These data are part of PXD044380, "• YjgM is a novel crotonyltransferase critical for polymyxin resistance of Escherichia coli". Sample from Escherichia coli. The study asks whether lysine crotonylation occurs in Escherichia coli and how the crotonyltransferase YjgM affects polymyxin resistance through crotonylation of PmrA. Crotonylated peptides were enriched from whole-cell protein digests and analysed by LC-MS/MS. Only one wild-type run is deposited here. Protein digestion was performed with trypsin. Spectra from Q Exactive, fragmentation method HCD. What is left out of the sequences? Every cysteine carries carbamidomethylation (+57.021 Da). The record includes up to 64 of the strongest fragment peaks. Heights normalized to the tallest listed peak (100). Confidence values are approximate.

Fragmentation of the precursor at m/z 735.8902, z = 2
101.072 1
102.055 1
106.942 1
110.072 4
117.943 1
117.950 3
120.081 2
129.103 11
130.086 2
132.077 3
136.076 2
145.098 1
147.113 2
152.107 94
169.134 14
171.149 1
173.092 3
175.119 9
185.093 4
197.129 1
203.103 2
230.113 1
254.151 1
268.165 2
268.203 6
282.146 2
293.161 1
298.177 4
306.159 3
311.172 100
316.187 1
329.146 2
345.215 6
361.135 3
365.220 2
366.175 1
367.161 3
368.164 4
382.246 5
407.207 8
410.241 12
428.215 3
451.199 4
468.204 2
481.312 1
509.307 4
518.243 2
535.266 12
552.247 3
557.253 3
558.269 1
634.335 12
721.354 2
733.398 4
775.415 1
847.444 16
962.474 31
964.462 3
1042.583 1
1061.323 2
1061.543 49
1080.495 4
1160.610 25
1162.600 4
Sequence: GGK[Crotonyl]VVDNVVQTMR (99%)
Modifications: crotonylation on K3; Precursor mass error: -0.1 ppm; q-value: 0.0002; Measured neutral mass: 1469.766 Da
Fragment matches:
101.072 1 Q immonium
102.055 1 unknown
106.942 1 unknown
110.072 4 unknown
117.943 1 unknown
117.950 3 unknown
120.081 2 unknown
129.103 11 unknown
130.086 2 unknown
132.077 3 unknown
136.076 2 unknown
145.098 1 unknown
147.113 2 unknown
152.107 94 unknown
169.134 14 unknown
171.149 1 unknown
173.092 3 unknown
175.119 9 y1
185.093 4 unknown
197.129 1 unknown
203.103 2 unknown
230.113 1 int. QT
254.151 1 int. GK[Crotonyl]
268.165 2 unknown
268.203 6 unknown
282.146 2 unknown
293.161 1 b3-H2O
298.177 4 unknown
306.159 3 y2
311.172 100 b3
316.187 1 unknown
329.146 2 int. VDN
345.215 6 unknown
361.135 3 unknown
365.220 2 unknown
366.175 1 unknown
367.161 3 unknown
368.164 4 unknown
382.246 5 a4
407.207 8 y3
410.241 12 b4
428.215 3 int. VVDN
451.199 4 unknown
468.204 2 unknown
481.312 1 a5
509.307 4 b5
518.243 2 y4-NH3
535.266 12 y4
552.247 3 unknown
557.253 3 unknown
558.269 1 unknown
634.335 12 y5
721.354 2 b7-NH3
733.398 4 y6
775.415 1 unknown
847.444 16 y7
962.474 31 y8
964.462 3 unknown
1042.583 1 unknown
1061.323 2 unknown
1061.543 49 y9
1080.495 4 unknown
1160.610 25 y10
1162.600 4 unknown